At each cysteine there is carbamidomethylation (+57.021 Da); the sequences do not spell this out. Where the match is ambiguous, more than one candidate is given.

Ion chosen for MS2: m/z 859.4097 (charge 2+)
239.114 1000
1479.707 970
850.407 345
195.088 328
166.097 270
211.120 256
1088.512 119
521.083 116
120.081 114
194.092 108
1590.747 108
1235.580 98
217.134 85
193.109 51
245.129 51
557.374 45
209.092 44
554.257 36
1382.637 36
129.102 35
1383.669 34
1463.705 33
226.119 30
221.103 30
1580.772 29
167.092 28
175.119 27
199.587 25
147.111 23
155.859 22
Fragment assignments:
| m/z | ion |
|---|---|
| 120.08 | immonium F |
| 211.12 | a2 |
| 217.13 | internal PF-CO |
| 221.10 | b2-H2O |
| 226.12 | internal PQ |
| 239.11 | b2 |
| 245.13 | internal PF |
| 554.26 | y4 |
| 850.41 | prec-H2O++ |
| 1088.51 | y8 |
| 1235.58 | y9 |
| 1382.64 | y10 |
| 1479.71 | y11 |
| 1580.77 | y12 |
Possible peptides:
  HTPFFTNYRPQFY, 0.99
Modified residues: none
Molecular formula: C84H108N20O20
Calculated mass: 1716.8049 Da
Precursor mass error: -0.0 ppm
Matched intensity: 71%
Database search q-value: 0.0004
Protein match: Elongation factor Tu (tufA, Q99QM0)
Order taken from the database: T6-R9, P10-Y13

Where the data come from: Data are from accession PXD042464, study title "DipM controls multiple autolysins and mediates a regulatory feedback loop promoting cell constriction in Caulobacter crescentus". Source organism: Caulobacter vibrioides. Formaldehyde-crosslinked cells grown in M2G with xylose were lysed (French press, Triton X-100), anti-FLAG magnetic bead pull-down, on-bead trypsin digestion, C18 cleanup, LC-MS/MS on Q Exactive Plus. The protease here was trypsin. The measurements used Q Exactive Plus as the mass spectrometer and HCD for fragmentation.